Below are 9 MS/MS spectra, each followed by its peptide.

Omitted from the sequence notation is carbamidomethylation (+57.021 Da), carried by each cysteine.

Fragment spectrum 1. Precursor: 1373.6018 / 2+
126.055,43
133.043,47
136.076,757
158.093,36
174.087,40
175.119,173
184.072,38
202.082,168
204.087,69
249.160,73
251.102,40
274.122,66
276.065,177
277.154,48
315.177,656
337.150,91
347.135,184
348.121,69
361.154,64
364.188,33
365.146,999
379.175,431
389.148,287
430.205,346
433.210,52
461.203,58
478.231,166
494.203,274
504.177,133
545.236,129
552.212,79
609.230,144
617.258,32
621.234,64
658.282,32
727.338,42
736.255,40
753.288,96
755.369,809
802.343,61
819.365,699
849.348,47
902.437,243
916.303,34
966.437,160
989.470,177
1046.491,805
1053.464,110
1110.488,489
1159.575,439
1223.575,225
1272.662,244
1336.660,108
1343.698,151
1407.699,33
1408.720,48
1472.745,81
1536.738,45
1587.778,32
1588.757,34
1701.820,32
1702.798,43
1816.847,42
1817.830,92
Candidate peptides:
1. NSYICDIDNDEALLGSFPIDDGM(+15.99)R (very high)
Mods: oxidation on M23
Elemental formula: C115H176N30O44S2
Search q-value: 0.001
Order not fixed by the main ion series: N1-S2, C5-D6, I7-D10, P18-I19, G22-M23
Annotation: {"b3": 365.146, "y7-64": 755.369, "y10-64": 1046.491, "imm(Y)": 136.076, "y7": 819.365, "y3-64": 315.177, "y10": 1110.488, "y11-64": 1159.575, "y3": 379.175, "y4-64": 430.205, "internal ICD": 389.148, "y4": 494.203, "y12-64": 1272.662, "y8-64": 902.437, "y11": 1223.575, "b3-18": 347.135, "internal CD": 276.065, "y9-64": 989.470, "y1": 175.119, "b2": 202.082, "b4": 478.231, "y8": 966.437, "y13-64": 1343.698, "y5": 609.230, "internal CDID": 504.177, "y5-64": 545.236, "y9": 1053.464, "y12": 1336.660, "b6": 753.288, "a3": 337.150, "y14-64": 1472.745, "internal YICD": 552.212, "internal YI-28": 249.160, "b3-17": 348.121, "internal IC": 274.122, "b5-17": 621.234, "y7-17": 802.343, "b4-17": 461.203, "internal YI": 277.154, "imm(C(cam))": 133.043, "b7-17": 849.348, "y14": 1536.738, "y17-64": 1816.847, "internal SY": 251.102, "a2": 174.087, "b6-17": 736.255, "b2-18": 184.072, "y1-17": 158.093, "internal SYI": 364.188, "y13": 1407.699}

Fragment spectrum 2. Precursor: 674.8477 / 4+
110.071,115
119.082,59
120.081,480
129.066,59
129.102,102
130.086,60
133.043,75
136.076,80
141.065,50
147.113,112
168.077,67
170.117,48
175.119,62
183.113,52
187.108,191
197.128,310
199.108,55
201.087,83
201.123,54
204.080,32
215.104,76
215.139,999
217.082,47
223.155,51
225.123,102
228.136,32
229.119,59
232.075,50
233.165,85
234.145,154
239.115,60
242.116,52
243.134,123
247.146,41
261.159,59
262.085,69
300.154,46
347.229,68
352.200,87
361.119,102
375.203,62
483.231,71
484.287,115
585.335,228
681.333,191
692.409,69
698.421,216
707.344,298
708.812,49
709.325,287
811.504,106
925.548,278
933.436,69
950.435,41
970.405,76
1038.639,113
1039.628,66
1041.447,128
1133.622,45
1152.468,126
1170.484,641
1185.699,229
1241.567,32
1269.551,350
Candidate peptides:
1. ELPDRNPETCAEVFLNLLTHISK (very high)
Mods: only the fixed ones
Elemental formula: C118H190N32O38S
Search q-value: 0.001
Order not fixed by the main ion series: E1-L2, P3-V13
Annotation: {"a2": 215.139, "imm(F)": 120.081, "b6-18": 707.344, "internal PDRNPE": 709.325, "y8": 925.548, "y10": 1185.699, "y5": 585.335, "y6": 698.421, "y2": 234.145, "b2": 243.134, "imm(H)": 110.071, "y4": 484.287, "y9": 1038.639, "y1": 147.113, "y7": 811.504, "b2-18": 225.123, "y1-18": 129.102, "internal CAE": 361.119, "internal LTH": 352.200, "internal FL-28": 233.165, "internal AE": 201.087, "imm(C(cam))": 133.043, "internal PDRN": 483.231, "b8-18": 933.436, "internal TC": 262.085, "y3": 347.229, "internal FLN": 375.203, "internal TH": 239.115, "y1-17": 130.086, "internal FL": 261.159, "internal EV": 229.119, "internal IS": 201.123, "internal IS-18": 183.113, "internal CA": 232.075, "internal AEV": 300.154, "internal VF": 247.146, "internal LN": 228.136, "internal CA-28": 204.080}

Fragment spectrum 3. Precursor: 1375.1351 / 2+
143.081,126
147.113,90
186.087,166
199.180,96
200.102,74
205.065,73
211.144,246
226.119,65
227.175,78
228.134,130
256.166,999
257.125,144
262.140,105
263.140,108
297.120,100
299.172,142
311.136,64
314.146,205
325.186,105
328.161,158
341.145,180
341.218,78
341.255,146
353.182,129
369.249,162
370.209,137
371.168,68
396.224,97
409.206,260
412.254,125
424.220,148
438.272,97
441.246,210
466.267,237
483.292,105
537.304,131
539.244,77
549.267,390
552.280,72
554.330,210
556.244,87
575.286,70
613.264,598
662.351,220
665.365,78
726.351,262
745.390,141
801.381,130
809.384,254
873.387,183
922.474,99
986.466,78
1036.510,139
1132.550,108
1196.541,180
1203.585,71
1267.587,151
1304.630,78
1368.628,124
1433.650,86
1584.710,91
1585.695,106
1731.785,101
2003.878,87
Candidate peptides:
1. AALINAQGQSFSETACNLM(+15.99)IGM(+15.99)FDK (very high)
Mods: oxidation on M19 and oxidation on M22
Elemental formula: C116H185N31O40S3
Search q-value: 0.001
Order not fixed by the main ion series: Q7-N17
Annotation: {"b3": 256.166, "y5": 613.264, "y5-64": 549.267, "y6": 726.351, "y3": 409.206, "y7-64": 809.384, "b5-17": 466.267, "y6-64": 662.351, "b6": 554.330, "internal NAQ": 314.146, "y7": 873.387, "y10-64": 1196.541, "b4": 369.249, "y11-64": 1267.587, "a4": 341.255, "internal AQG": 257.125, "internal INA": 299.172, "y9-64": 1036.510, "b6-17": 537.304, "b2": 143.081, "internal ALIN": 412.254, "y12-64": 1368.628, "y2": 262.140, "b5": 483.292, "y8-64": 922.474, "y14-64": 1584.710, "y1": 147.113, "y18-64": 2003.878, "y4": 556.244, "internal LIN": 341.218, "y8": 986.466, "b7-17": 665.365, "internal NAQG": 371.168}

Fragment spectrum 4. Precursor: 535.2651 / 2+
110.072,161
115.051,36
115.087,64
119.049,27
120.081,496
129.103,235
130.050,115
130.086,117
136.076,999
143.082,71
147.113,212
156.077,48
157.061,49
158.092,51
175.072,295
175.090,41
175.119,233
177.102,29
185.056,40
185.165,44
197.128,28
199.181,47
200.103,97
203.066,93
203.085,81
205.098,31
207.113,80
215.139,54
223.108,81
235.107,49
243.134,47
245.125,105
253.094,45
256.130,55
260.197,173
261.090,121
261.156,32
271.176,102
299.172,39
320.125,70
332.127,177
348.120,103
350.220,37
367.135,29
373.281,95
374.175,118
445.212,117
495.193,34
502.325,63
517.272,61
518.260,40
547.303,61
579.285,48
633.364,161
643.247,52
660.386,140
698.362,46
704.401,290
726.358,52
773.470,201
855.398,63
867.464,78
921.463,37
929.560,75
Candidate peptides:
1. DSYAMELLK (very high)
Mods: none
Elemental formula: C47H76N10O16S
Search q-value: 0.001
Order not fixed by the main ion series: D1-S2
Annotation: {"imm(Y)": 136.076, "a2": 175.072, "y6": 704.401, "y1-18": 129.103, "y1": 147.113, "internal AME": 332.127, "y2": 260.197, "y5": 633.364, "internal MEL": 374.175, "y1-17": 130.086, "internal AMEL": 445.212, "b3-18": 348.120, "y3": 373.281, "b2": 203.066, "y7": 867.464, "y4": 502.325, "b2-18": 185.056, "internal YAME": 495.193}

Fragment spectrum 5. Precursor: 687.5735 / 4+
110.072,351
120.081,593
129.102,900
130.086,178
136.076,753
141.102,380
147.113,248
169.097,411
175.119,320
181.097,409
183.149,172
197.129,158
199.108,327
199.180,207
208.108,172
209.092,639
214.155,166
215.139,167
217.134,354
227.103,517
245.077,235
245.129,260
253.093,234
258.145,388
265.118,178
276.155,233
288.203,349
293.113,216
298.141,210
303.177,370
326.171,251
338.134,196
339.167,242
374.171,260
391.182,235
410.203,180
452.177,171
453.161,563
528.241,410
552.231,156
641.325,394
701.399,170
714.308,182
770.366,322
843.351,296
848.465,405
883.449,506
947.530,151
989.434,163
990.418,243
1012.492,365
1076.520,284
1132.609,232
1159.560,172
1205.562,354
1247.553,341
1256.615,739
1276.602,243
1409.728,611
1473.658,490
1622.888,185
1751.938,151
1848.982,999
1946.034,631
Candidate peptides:
1. QPEDVYEFKEPEPFELELHDEK (high)
Mods: none
Elemental formula: C125H179N27O43
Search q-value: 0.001
Order not fixed by the main ion series: Q1-E12
Annotation: {"y1-18": 129.102, "imm(Y)": 136.076, "y10": 1256.615, "b2-17": 209.092, "imm(F)": 120.081, "b4-17": 453.161, "internal PE": 227.103, "y7": 883.449, "b12-18": 1473.658, "y4": 528.241, "y5": 641.325, "y2-18": 258.145, "y8": 1012.492, "internal PF-28": 217.134, "imm(H)": 110.072, "b10-18": 1247.553, "internal PE-28": 199.108, "y6": 770.366, "b7-18": 843.351, "internal PF": 245.129, "internal EPF": 374.171, "y1": 147.113, "b8-18": 990.418, "y3": 391.182, "internal ED": 245.077, "internal HD": 253.093, "y2": 276.155, "internal YE": 293.113, "b3-17": 338.134, "b6-18": 714.308, "y1-17": 130.086, "internal YE-28": 265.118, "b2-18": 208.108, "y9": 1159.560, "b4-18": 452.177, "b5-17": 552.231}

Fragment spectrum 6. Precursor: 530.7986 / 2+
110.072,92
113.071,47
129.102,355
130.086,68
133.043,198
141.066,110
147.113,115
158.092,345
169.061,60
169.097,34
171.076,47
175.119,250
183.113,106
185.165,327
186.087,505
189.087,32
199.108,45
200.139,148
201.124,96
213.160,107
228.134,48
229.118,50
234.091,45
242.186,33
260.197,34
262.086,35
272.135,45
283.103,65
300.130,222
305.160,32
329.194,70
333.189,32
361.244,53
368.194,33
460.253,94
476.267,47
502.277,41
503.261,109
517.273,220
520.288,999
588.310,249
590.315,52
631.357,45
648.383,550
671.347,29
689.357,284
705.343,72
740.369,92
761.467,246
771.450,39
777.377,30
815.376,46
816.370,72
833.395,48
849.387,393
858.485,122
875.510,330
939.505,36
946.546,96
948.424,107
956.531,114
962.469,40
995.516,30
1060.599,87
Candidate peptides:
1. NANIKPTFR (very high)
Mods: none
Elemental formula: C47H77N15O13
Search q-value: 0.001
Order not fixed by the main ion series: P6-F8
Annotation: {"y4": 520.288, "y5": 648.383, "b2": 186.087, "a2": 158.092, "y7": 875.510, "y1": 175.119, "y6": 761.467, "b3": 300.130, "internal NI-28": 200.139, "y7-17": 858.485, "y4-17": 503.261, "y8": 946.546, "b3-17": 283.103, "b2-17": 169.061, "internal NI": 228.134, "internal PT": 199.108, "y5-17": 631.357, "a3": 272.135, "y4-18": 502.277, "internal IK": 242.186, "y2-17": 305.160}

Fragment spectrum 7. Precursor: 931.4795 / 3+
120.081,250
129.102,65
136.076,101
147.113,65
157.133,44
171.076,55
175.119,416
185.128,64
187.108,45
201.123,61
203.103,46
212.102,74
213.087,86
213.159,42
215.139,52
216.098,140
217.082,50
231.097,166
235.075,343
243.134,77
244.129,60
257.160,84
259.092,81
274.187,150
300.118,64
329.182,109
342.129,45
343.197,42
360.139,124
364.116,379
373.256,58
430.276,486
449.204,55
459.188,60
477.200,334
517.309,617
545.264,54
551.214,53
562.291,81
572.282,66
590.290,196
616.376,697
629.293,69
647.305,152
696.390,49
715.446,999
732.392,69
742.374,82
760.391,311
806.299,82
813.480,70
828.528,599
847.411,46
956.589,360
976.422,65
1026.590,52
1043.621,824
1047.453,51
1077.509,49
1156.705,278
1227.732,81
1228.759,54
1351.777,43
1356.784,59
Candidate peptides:
1. M(+15.99)SELLGLSETETEEALSQLVVSGVVR (very high)
Mods: oxidation on M1
Elemental formula: C118H202N30O45S
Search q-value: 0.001
Order not fixed by the main ion series: M1-S2, S8-T10, E11-E13
Annotation: {"y7": 715.446, "y10": 1043.621, "y6": 616.376, "y5": 517.309, "y8": 828.528, "y4": 430.276, "y1": 175.119, "b3": 364.116, "y9": 956.589, "b2": 235.075, "b4": 477.200, "b7": 760.391, "y11": 1156.705, "b5": 590.290, "internal ET": 231.097, "b6": 647.305, "y2": 274.187, "internal SQ": 216.098, "internal ETE": 360.139, "internal LSQ": 329.182, "internal ET-18": 213.087, "y2-17": 257.160, "b7-18": 742.374, "a5": 562.291, "internal EE": 259.092, "y12": 1227.732, "internal EL": 243.134, "b6-18": 629.293, "a7": 732.392, "internal AL": 185.128, "b3-64": 300.118, "internal LS": 201.123, "internal VSG": 244.129, "b4-18": 459.188, "y13": 1356.784, "y3": 373.256, "b2-64": 171.076, "a4": 449.204, "y10-17": 1026.590, "internal EL-28": 215.139, "internal SE": 217.082, "b7-64": 696.390, "b10": 1077.509, "internal ET-28": 203.103, "internal ETE-18": 342.129, "internal VS": 187.108, "internal AL-28": 157.133, "internal LV": 213.159, "internal VVSG": 343.197}

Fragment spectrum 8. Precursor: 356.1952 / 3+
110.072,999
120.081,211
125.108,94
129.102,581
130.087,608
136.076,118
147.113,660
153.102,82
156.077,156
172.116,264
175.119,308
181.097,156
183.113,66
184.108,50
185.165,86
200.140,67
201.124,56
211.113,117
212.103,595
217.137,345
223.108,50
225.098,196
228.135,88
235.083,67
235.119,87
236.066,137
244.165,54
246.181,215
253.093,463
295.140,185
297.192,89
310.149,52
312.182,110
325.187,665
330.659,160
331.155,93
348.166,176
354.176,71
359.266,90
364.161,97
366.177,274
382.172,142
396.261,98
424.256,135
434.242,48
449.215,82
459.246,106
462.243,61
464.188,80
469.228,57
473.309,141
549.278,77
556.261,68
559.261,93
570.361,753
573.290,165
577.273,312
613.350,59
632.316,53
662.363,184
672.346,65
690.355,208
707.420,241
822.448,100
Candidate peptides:
1. MLDHPNIVK (very high)
Mods: none
Elemental formula: C47H79N13O13S
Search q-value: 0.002
Order not fixed by the main ion series: M1-L2
Annotation: {"imm(H)": 110.072, "y5": 570.361, "internal PNI": 325.187, "y1": 147.113, "y1-17": 130.087, "y1-18": 129.102, "a2": 217.137, "internal LDH": 366.177, "y6": 707.420, "y2": 246.181, "y4": 473.309, "internal PNIV": 424.256, "y7": 822.448, "y3": 359.266, "internal DHPN": 464.188, "internal HPNI": 462.243}

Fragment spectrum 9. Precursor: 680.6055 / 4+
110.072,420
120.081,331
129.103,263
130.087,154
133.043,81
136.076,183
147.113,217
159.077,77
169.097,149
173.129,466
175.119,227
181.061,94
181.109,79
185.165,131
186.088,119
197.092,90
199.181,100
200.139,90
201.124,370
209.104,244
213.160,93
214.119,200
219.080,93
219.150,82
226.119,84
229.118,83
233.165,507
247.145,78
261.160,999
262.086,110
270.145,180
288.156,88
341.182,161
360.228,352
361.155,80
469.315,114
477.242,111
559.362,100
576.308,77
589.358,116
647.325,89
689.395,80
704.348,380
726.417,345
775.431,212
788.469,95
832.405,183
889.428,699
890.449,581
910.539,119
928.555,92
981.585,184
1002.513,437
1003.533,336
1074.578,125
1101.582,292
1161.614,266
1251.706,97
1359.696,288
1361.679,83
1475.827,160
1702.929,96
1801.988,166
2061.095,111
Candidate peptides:
1. VNM(+15.99)ANLCVVGSHAVNGVAAIHSEILK (high)
Mods: oxidation on M3
Elemental formula: C116H195N35O36S2
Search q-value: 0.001
Order not fixed by the main ion series: V1-N2, A4-L6, C7-V8, G10-V14, N15-A18, A19-I20, S22-L25
Annotation: {"imm(H)": 110.072, "y6": 726.417, "y1-18": 129.103, "y1": 147.113, "b2": 214.119, "y18": 1801.988, "y1-17": 130.087, "y8": 910.539, "y5": 589.358, "y20": 2061.095, "y12": 1251.706, "y17": 1702.929, "b2-17": 197.092, "imm(C(cam))": 133.043, "b3": 361.155}

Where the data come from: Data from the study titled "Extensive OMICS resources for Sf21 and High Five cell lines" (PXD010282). The study's record names Spodoptera frugiperda and Trichoplusia ni. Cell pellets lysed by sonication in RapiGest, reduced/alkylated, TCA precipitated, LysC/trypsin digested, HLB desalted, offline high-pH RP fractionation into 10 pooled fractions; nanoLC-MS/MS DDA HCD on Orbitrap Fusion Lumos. Enzyme: trypsin. Multiply charged fragments may be listed at their singly charged m/z, since the data were charge-deconvoluted.